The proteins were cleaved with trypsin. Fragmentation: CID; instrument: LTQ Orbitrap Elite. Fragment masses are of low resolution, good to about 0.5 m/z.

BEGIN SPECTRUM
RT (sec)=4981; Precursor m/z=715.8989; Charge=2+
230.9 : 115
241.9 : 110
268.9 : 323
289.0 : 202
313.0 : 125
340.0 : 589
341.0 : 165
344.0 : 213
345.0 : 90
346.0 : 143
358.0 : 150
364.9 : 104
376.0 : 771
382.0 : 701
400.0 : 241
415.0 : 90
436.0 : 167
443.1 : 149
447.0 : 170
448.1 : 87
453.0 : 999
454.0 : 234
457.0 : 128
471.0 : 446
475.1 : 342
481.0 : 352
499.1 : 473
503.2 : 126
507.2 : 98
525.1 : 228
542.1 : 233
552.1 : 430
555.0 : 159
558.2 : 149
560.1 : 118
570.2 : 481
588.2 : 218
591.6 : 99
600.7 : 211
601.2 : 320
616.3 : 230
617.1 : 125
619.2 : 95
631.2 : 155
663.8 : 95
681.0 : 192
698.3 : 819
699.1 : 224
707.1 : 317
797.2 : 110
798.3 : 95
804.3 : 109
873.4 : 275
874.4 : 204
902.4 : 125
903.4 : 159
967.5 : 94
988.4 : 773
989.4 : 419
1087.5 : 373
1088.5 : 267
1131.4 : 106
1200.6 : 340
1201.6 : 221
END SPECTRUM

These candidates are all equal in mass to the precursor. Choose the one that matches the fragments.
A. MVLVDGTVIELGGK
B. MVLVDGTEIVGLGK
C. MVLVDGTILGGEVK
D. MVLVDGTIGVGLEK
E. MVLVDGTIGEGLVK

A fits best.

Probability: 0.99
Assignments:
344.0: b3
443.1: b4
503.2: y5
558.2: b5
601.2: y12++
616.3: y6
698.3: b7-H2O or y7-NH3
707.1: p-H2O++
873.4: y9
988.4: y10
989.4: y10 iso1
1087.5: y11
1088.5: y11 iso1
1200.6: y12
1201.6: y12 iso1